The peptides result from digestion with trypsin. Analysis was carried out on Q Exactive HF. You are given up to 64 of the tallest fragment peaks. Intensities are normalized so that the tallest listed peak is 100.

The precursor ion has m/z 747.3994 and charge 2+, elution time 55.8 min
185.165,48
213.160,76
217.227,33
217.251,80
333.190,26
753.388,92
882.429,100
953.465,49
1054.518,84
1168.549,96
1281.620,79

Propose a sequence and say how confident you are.
LVINTAEGTYVSRA (confident, 99%)

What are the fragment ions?
185.165: a2
213.160: b2
333.190: y3
753.388: y7
882.429: y8
953.465: y9
1054.518: y10
1168.549: y11
1281.620: y12